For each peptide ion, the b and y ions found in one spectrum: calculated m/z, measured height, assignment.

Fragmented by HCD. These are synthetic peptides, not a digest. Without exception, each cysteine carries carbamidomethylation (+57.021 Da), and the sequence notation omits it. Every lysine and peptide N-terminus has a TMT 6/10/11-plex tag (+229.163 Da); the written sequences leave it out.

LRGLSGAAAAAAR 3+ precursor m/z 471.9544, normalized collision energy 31
175.1190; 56 = y1
194.6188; 1 = y4^2
230.1373; 3 = y5^2
246.1561; 4 = y2
250.1813; 12 = b2^2
265.6559; 3 = y6^2
278.6920; 6 = b3^2
301.1745; 2 = y7^2
317.1932; 14 = y3
335.2341; 3 = b4^2
343.2543; 2 = b1
378.7501; 7 = b5^2
388.2303; 35 = y4
407.2608; 7 = b6^2
442.7794; 17 = b7^2
459.2674; 46 = y5
478.2979; 33 = b8^2
513.8165; 70 = b9^2
530.3045; 38 = y6
536.3045; 2 = y12^2
549.3351; 100 = b10^2
584.8536; 77 = b11^2
601.3416; 12 = y7
620.3722; 28 = b12^2
658.3631; 23 = y8
745.3951; 15 = y9
813.5144; 2 = b6
858.4792; 4 = y10
884.5515; 5 = b7
915.5007; 8 = y11
955.5886; 4 = b8
1026.6257; 3 = b9
1097.6628; 3 = b10
1168.7000; 1 = b11

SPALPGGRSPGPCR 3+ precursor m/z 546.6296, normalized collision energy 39
175.1190; 46 = y1
293.6419; 10 = y5^2
317.2022; 56 = b1
432.2024; 5 = y3
483.2901; 38 = b8^2
485.2921; 100 = b3
489.2238; 8 = y4
520.7563; 26 = y10^2
526.8062; 13 = b9^2
577.2984; 5 = y11^2
586.2766; 38 = y5
598.3762; 62 = b4
603.8433; 18 = b11^2
612.8170; 3 = y12^2
661.3433; 49 = y13^2
673.3086; 18 = y6
732.3849; 13 = b13^2
1040.5054; 3 = y10

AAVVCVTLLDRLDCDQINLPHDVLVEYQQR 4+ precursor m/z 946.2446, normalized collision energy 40
175.1190; 52 = y1
301.2073; 33 = b1
303.1775; 10 = y2
372.2444; 47 = b2
471.3128; 76 = b3
570.3813; 80 = b4
594.2994; 48 = y4
643.8280; 18 = y10^2
714.4157; 11 = b11^2
723.3420; 31 = y5
730.4119; 36 = b5
770.9578; 16 = b12^2
822.4105; 57 = y6
828.4713; 47 = b13^2
829.4803; 42 = b6
930.5280; 16 = b7
935.4945; 65 = y7
966.0001; 94 = b15^2
1030.0293; 93 = b16^2
1034.5629; 82 = y8
1086.5714; 25 = b17^2
1143.5928; 79 = b18^2
1149.5898; 100 = y9
1286.6488; 39 = y10
1383.7015; 69 = y11

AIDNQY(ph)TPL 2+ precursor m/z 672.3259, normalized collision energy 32
229.1547; 100 = y2
330.2024; 7 = y3
414.2914; 7 = b2
529.3184; 16 = b3
643.3613; 6 = b4
771.4199; 22 = b5
1014.4495; 21 = b6
1115.4972; 21 = b7

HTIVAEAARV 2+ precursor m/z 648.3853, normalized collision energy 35
367.2291; 31 = b1
376.2368; 7 = b5^2
416.2616; 22 = y4
440.7581; 12 = b6^2
468.2768; 14 = b2
476.2767; 10 = b7^2
581.3608; 19 = b3
589.8458; 23 = b9^2
616.3413; 100 = y6
680.4293; 12 = b4
715.4097; 12 = y7
751.4664; 10 = b5
828.4938; 10 = y8
880.5090; 12 = b6
929.5414; 30 = y9
951.5461; 8 = b7
1022.5832; 7 = b8

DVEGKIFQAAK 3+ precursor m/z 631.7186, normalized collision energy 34
345.1971; 100 = b1
376.2757; 73 = y1
444.2656; 28 = b2
447.3128; 61 = y2
494.2974; 73 = b5^2
518.3500; 70 = y3
550.8394; 64 = b6^2
573.3082; 41 = b3
624.3737; 62 = b7^2
630.3297; 5 = b4
646.4086; 42 = y4
660.9238; 40 = y8^2
688.4030; 51 = b8^2
723.9215; 24 = b9^2
725.4451; 20 = y9^2
759.4401; 20 = b10^2
774.9793; 26 = y10^2
793.4769; 46 = y5
906.5610; 11 = y6
987.5875; 4 = b5
1100.6716; 3 = b6

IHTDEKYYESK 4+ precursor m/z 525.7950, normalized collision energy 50
240.6602; 37 = b2^2
291.1841; 12 = b3^2
343.2543; 100 = b1
348.6975; 39 = b4^2
376.2757; 31 = y1
394.9009; 3 = b6^3
413.2188; 7 = b5^2
463.3078; 47 = y2
480.3132; 41 = b2
581.3608; 2 = b3
591.8478; 3 = b6^2
592.3503; 28 = y3
696.3878; 16 = b4
755.4137; 11 = y4
825.4304; 5 = b5
918.4770; 3 = y5

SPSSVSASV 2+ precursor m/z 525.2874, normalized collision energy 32
118.0863; 11 = y1
205.1183; 100 = y2
276.1554; 10 = y3
317.2022; 13 = b1
501.2870; 16 = b3
588.3190; 85 = b4
687.3875; 83 = b5
774.4195; 78 = b6
845.4566; 45 = b7
932.4886; 10 = b8

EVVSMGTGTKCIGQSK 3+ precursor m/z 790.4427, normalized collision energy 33
359.2128; 100 = b1
376.2757; 44 = y1
458.2812; 86 = b2
463.3078; 38 = y2
557.3496; 61 = b3
591.3663; 12 = y3
639.8839; 15 = y7^2
644.3817; 33 = b4
648.3878; 76 = y4
690.4077; 10 = y8^2
718.9184; 18 = y9^2
724.9128; 24 = b10^2
761.4719; 24 = y5
769.4423; 24 = y10^2
775.4221; 29 = b5
797.9530; 40 = y11^2
804.9281; 37 = b11^2
832.4436; 12 = b6
861.4702; 19 = b12^2
863.4732; 21 = y12^2
889.9809; 8 = b13^2
906.9893; 45 = y13^2
921.5025; 22 = y6
933.4913; 12 = b7
954.0102; 9 = b14^2
956.5234; 28 = y14^2
997.5262; 7 = b15^2
1006.0577; 24 = y15^2

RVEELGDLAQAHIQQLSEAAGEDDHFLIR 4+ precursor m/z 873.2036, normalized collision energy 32
175.1190; 73 = y1
307.6948; 18 = b3^2
343.2108; 18 = y5^2
400.7243; 18 = y6^2
401.2871; 18 = y3
458.2378; 18 = y7^2
514.7823; 73 = b7^2
516.9492; 55 = b12^3
551.2698; 27 = y9^2
554.6439; 18 = b13^3
571.3243; 18 = b8^2
586.7884; 36 = y10^2
597.3301; 64 = b14^3
606.8429; 27 = b9^2
622.3069; 36 = y11^2
640.0163; 100 = b15^3
670.8722; 73 = b10^2
677.7110; 73 = b16^3
685.4144; 36 = y5
706.3907; 73 = b11^2
706.7217; 45 = b17^3
749.7359; 36 = b18^3
773.4149; 64 = b19^3
774.9202; 64 = b12^2
800.4413; 36 = y6
816.1011; 18 = b21^3
831.4623; 45 = b13^2
895.4915; 45 = b14^2
915.4683; 55 = y7
916.4631; 27 = y25^3
959.5208; 36 = b15^2
1028.5574; 36 = b7
1030.5090; 18 = b26^3
1044.5109; 36 = y8
1059.5789; 18 = b17^2
1101.5323; 91 = y9
1124.1002; 36 = b18^2
1159.6188; 36 = b19^2
1172.5695; 82 = y10
1243.6066; 45 = y11
1372.6492; 27 = y12
1411.7743; 18 = b11
1459.6812; 36 = y13

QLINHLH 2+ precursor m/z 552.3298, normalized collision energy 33
156.0768; 100 = y1
269.1608; 21 = y2
358.2288; 4 = b1
418.2530; 58 = b5^2
471.3128; 10 = b2
474.7950; 8 = b6^2
584.3969; 14 = b3
698.4398; 50 = b4
835.4988; 52 = b5
948.5828; 34 = b6

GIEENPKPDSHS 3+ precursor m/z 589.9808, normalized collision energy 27
243.1088; 8 = y2
330.1408; 15 = y3
400.2757; 2 = b2
498.7692; 14 = y7^2
529.3184; 4 = b3
542.2205; 33 = y5
555.7907; 5 = y8^2
613.8609; 100 = b7^2
620.3120; 2 = y9^2
658.3609; 6 = b4
719.9008; 34 = b9^2
763.4167; 18 = b10^2
772.4039; 9 = b5
996.5312; 2 = y7

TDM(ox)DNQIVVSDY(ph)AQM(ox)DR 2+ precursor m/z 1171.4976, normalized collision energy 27
175.1190; 96 = y1
290.1459; 12 = y2
331.2179; 20 = b1
437.1813; 9 = y3
446.2448; 100 = b2
593.2802; 9 = b3
636.2770; 8 = y5
708.3072; 93 = b4
822.3501; 9 = b5
879.3066; 51 = y6
950.4087; 20 = b6
994.3336; 8 = y7
1063.4928; 35 = b7
1081.3656; 54 = y8
1162.5612; 41 = b8
1180.4341; 37 = y9
1261.6295; 36 = b9
1279.5024; 28 = y10
1392.5865; 10 = y11
1634.6880; 15 = y13

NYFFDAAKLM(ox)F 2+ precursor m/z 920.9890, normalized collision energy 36
313.1216; 1 = y2
344.2131; 57 = b1
507.2765; 49 = b2
654.3448; 42 = b3
708.3898; 97 = b8^2
764.9318; 53 = b9^2
783.4636; 5 = y4
801.4133; 19 = b4
838.4495; 5 = b10^2
916.4402; 100 = b5
925.5378; 8 = y6
987.4774; 32 = b6
1040.5648; 4 = y7
1058.5144; 34 = b7
1187.6332; 6 = y8
1334.7017; 4 = y9
1415.7723; 2 = b8